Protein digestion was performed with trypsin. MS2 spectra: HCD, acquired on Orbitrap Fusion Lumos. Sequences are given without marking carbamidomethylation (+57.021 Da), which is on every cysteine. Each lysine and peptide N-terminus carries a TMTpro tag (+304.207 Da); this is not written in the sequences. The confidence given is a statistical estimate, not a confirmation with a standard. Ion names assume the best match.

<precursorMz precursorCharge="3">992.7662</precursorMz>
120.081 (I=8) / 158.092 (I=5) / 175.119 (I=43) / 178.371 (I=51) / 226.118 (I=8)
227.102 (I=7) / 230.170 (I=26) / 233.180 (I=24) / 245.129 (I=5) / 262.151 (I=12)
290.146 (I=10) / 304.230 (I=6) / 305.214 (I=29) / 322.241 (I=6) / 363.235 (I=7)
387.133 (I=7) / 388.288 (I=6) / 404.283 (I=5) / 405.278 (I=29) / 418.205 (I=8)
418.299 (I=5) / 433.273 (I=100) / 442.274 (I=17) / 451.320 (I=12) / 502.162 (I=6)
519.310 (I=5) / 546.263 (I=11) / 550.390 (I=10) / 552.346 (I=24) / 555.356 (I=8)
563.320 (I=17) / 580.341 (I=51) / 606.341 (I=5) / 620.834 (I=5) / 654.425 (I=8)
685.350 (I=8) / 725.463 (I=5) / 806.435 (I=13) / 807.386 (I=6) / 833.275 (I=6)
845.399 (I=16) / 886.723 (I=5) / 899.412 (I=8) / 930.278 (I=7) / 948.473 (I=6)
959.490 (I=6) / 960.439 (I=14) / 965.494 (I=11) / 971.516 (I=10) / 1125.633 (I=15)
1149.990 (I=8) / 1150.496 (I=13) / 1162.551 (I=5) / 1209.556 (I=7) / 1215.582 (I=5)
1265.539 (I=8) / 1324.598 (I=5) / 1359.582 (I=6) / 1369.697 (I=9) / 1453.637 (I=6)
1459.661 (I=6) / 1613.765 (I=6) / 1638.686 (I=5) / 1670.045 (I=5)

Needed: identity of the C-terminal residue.
It is arginine (R).

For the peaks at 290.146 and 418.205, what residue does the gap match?
It works out to 128.059, which fits glutamine (Q) (residue mass 128.059).

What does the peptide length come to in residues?
The peptide is 18 residues long.

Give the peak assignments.
- imm. F, 120.081
- y1-NH3, 158.092
- y1, 175.119
- PE internal, 227.102
- FP internal, 245.129
- y2, 290.146
- tag ion, 305.214
- PEC internal, 387.133
- a1, 405.278
- y3, 418.205
- b1, 433.273
- PECD internal, 502.162
- y4, 546.263
- a2, 552.346
- y6^2, 563.320
- b2, 580.341
- y7^2, 620.834
- y8^2, 685.350
- b4, 806.435
- y10^2, 807.386
- y12-H3PO4^2, 899.412
- y6, 1125.633
- y16-H3PO4^2, 1149.990
- y16-H3PO4^2 13C, 1150.496
- b8-H3PO4, 1265.539
- y8, 1369.697
- y10, 1613.765

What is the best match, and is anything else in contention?
QFPECDS(ph)DEDEDFKQQDR
Confidence: 0.99

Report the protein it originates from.
Septin-5 (Septin5, Q9Z2Q6), residues 219 to 236; it is shared, with other genes numbering 1.